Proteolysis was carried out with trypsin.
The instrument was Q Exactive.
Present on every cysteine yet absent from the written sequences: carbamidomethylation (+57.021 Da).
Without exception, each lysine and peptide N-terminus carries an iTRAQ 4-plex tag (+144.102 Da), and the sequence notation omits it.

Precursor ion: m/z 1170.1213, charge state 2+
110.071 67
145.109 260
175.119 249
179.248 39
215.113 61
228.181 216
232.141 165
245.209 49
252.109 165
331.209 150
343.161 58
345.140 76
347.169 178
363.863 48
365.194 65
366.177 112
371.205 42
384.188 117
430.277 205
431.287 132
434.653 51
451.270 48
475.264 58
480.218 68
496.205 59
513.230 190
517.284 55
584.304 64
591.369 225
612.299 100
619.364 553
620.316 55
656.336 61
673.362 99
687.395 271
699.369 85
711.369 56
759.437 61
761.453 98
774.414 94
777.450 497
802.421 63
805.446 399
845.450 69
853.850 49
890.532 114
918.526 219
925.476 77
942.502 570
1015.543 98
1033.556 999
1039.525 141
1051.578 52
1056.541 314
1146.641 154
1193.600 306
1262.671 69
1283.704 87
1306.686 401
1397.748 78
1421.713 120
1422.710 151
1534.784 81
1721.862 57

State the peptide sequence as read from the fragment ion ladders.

Precursor record: m/z 1170.1213 | charge 2+ | neutral mass 2338.228 Da.

Take water plus a proton (19.018) as the start and read the y series from the C-terminus:
y1 175.119: +156.101 = R
y 331.209: +156.090 = a mass that would fit R, or G + V
y 430.277: +99.068 = V
y 673.362: +243.085 = a mass that would fit D + Q, or E + N, or G + W
y 774.414: +101.052 = T
y 845.450: +71.036 = A
y 942.502: +97.052 = P
y 1056.541: +114.039 = N
y 1193.600: +137.059 = H
y 1306.686: +113.086 = L/I
y 1421.713: +115.027 = D
y 1534.784: +113.071 = L/I
Gap from the last y ion to MH+: 804.45 = residues not identified by this step

From the N-terminus, the b series, with one proton (1.007) as its origin:
b1 232.141: +231.134 = S with the terminal +144.10
b2 347.169: +115.028 = D
b3 619.364: +272.195 = K(+144.10)
b4 805.446: +186.082 = W
b5 918.526: +113.080 = L/I
b6 1033.556: +115.030 = D
b7 1146.641: +113.085 = L/I
b8 1283.704: +137.063 = H
b9 1397.748: +114.044 = N

These singly charged ions give only part of the sequence: SDKWLDLHNPAT<gap 243.085>V<gap 156.090>R. Mass does not tell L from I, so L stands for either.

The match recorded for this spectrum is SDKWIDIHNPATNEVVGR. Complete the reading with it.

Gap 243.085 -> NE (243.086)
Gap 156.090 -> VG (156.090)
The peptide's calculated mass is 2338.227 Da.

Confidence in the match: near certain
Ions assigned:
  110.071 Imm-H
  145.109 cleaved tag
  175.119 y1
  215.113 y2-NH3
  232.141 b1
  252.109 internal HN
  331.209 y3
  343.161 internal NEV
  345.140 internal TNE
  347.169 b2
  365.194 internal IHN
  366.177 internal DIH
  384.188 internal NPAT
  430.277 y4
  480.218 internal DIHN
  513.230 internal PATNE
  591.369 a3
  612.299 internal PATNEV
  619.364 b3
  656.336 y6-NH3
  673.362 y6
  687.395 internal DKWI
  699.369 b9^2+
  711.369 y13^2+
  774.414 y7
  777.450 a4
  805.446 b4
  845.450 y8
  890.532 a5
  918.526 b5
  925.476 y9-NH3
  942.502 y9
  1015.543 b6-H2O
  1033.556 b6
  1039.525 y10-NH3
  1056.541 y10
  1146.641 b7
  1193.600 y11
  1283.704 b8
  1306.686 y12
  1397.748 b9
  1421.713 y13
  1422.710 y13 isotope
  1534.784 y14